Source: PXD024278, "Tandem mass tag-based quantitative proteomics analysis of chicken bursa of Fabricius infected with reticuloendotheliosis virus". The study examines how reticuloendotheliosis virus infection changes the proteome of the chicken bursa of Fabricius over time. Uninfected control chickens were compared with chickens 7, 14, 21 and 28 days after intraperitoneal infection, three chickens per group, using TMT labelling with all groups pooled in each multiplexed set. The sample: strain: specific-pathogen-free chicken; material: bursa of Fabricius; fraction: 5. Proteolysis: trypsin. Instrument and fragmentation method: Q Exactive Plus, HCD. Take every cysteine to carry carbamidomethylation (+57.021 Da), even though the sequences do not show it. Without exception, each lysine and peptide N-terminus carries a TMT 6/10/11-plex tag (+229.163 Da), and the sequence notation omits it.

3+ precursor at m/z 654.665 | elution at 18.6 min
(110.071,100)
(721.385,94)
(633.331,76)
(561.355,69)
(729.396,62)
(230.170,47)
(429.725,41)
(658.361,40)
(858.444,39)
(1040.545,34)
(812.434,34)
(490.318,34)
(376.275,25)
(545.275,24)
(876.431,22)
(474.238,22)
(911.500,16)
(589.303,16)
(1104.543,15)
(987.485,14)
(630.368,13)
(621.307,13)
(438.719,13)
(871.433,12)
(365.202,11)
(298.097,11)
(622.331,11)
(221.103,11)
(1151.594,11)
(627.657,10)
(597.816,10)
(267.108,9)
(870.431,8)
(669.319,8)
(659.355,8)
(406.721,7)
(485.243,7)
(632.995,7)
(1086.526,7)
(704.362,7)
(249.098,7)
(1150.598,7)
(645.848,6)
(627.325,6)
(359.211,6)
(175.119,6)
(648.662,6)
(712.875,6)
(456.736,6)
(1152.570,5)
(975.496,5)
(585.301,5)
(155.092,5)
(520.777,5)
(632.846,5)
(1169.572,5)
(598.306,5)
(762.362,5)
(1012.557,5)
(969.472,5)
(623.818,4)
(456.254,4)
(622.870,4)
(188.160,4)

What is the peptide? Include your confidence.
EDALAM[Oxidation]VEHCANK [99%]

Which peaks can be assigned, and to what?
376.28 y1, 490.32 y2, 561.36 y3, 721.39 y4, 858.44 y5, 429.73 y5++, 987.49 y6, 359.21 b1, 474.24 b2, 545.28 b3, 658.36 b4, 729.40 b5, 876.43 b6, 975.50 b7, 1104.54 b8, 621.31 b9++, 704.36 y4-NH3, 969.47 y6-H2O, 485.24 y6-H2O++, 812.43 b6-CH4SO, 911.50 b7-CH4SO, 1040.55 b8-CH4SO, 1086.53 b8-H2O, 630.37 a4, 633.33 precursor-CH4SO+++, 648.66 precursor-H2O+++, 249.10 internal-EH-H2O, 267.11 internal-EH, 298.10 internal-HC, 110.07 Imm-H, 230.17 cleaved tag

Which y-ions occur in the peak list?
y1, y2, y3, y4, y5 and y6.